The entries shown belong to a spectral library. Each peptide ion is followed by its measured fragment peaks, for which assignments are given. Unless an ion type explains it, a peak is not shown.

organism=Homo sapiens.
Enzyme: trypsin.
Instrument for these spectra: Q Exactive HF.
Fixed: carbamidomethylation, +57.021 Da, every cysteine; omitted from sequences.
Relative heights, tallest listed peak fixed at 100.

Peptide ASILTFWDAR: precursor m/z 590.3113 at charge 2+
120.081|24 "imm. F"
131.082|4 "a2"
159.076|9 "b2"
159.092|12 "imm. W"
173.129|5 "int SI-CO"
175.119|24 "y1"
187.144|4 "int LT-CO"
197.129|3 "int LT-H2O"
199.181|15 "int IL-CO"
201.123|9 "int SI"
215.139|54 "int LT"
221.129|3 "int TF-CO"
227.175|3 "int IL"
246.156|100 "y2"
249.123|3 "int TF"
254.150|63 "b3-H2O"
272.161|20 "b3"
344.159|5 "y3-NH3"
361.183|11 "y3"
362.207|14 "int LTF"
530.235|5 "y4-NH3"
547.262|24 "y4"
694.331|39 "y5"
795.378|84 "y6"
890.449|13 "y7-H2O"
908.462|68 "y7"
1021.540|10 "y8"
Posterior probability: 99%

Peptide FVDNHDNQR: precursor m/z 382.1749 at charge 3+
110.072|16 "imm. H"
120.081|100 "imm. F"
175.119|6 "y1"
215.103|2 "int VD"
219.149|15 "a2"
303.178|2 "y2"
335.157|12 "y5 2+"
367.138|2 "int DNH"
392.177|6 "y6 2+"
417.221|17 "y3"
441.180|8 "y7-NH3 2+"
449.692|7 "y7 2+"
499.225|6 "y8 2+"
532.248|18 "y4"
669.306|9 "y5"
783.345|2 "y6"
Posterior probability: 99%

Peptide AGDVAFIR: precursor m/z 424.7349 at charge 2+
112.087|3 "imm. R-NH3"
120.081|13 "imm. F"
129.066|29 "b2"
143.118|6 "int VA-CO"
158.093|10 "y1-NH3"
171.113|4 "int VA"
175.119|50 "y1"
187.108|27 "int DV-CO"
215.103|4 "int DV"
219.113|7 "int AF"
244.093|55 "b3"
271.177|12 "y2-NH3"
272.124|4 "int GDV"
286.140|4 "int DVA"
288.203|8 "y2"
315.166|11 "a4"
343.162|4 "b4"
418.246|7 "y3-NH3"
435.273|31 "y3"
489.283|4 "y4-NH3"
506.309|100 "y4"
605.378|38 "y5"
720.405|21 "y6"
777.427|26 "y7"
Posterior probability: 99%

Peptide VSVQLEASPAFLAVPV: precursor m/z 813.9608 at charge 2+
120.081|24 "imm. F"
187.108|1 "b2"
197.130|2 "y2-H2O"
215.139|100 "y2"
228.135|4 "int VQ"
242.150|1 "int QL"
286.176|1 "b3"
297.155|1 "int SVQ-H2O"
314.207|1 "y3"
315.168|2 "int SVQ"
316.167|4 "int PAF"
332.198|1 "int AFL"
371.193|2 "int QLE"
414.236|1 "b4"
429.250|2 "int PAFL"
442.231|1 "int QLEA"
500.289|6 "int PAFLA"
599.356|4 "int PAFLAV"
656.361|2 "b6"
796.422|6 "b8-H2O"
982.519|11 "b10"
1129.589|6 "b11"
Posterior probability: 99%

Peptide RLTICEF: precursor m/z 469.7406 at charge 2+
120.081|100 "imm. F"
133.043|28 "imm. C(cam)"
166.086|55 "y1"
277.118|21 "y2-H2O"
371.240|19 "b3"
456.330|26 "a4"
484.323|37 "b4"
616.360|22 "a5"
644.355|23 "b5"
745.401|43 "a6"
773.396|26 "b6"
Posterior probability: 90%

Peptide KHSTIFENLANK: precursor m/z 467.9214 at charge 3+
110.072|14 "imm. H"
120.081|100 "imm. F"
129.103|38 "y1-H2O"
130.087|9 "y1-NH3"
147.113|13 "y1"
189.087|3 "int ST"
200.140|9 "int NL-CO"
225.099|6 "int HS"
228.135|10 "int NL"
243.146|3 "y2-H2O"
244.093|7 "int EN"
244.130|10 "y2-NH3"
249.123|9 "int FE-CO"
261.155|30 "y2"
266.162|17 "b2"
277.119|10 "int FE"
299.172|7 "int NLA"
308.136|5 "int HST-H2O"
315.166|4 "y3-NH3"
326.147|3 "int HST"
332.193|35 "y3"
339.167|7 "int ENL-H2O"
357.177|4 "int ENL"
391.162|9 "int FEN"
418.220|4 "y7 2+"
436.230|7 "b4-H2O"
439.230|7 "int HSTI"
445.278|14 "y4"
454.243|6 "b4"
539.331|5 "a5"
542.296|7 "y5-NH3"
549.316|10 "b5-H2O"
559.321|27 "y5"
567.326|16 "b5"
670.349|7 "y6-H2O"
671.340|8 "y6-NH3"
688.363|22 "y6"
714.395|5 "b6"
835.432|12 "y7"
843.441|4 "b7"
957.480|4 "b8"
Posterior probability: 99%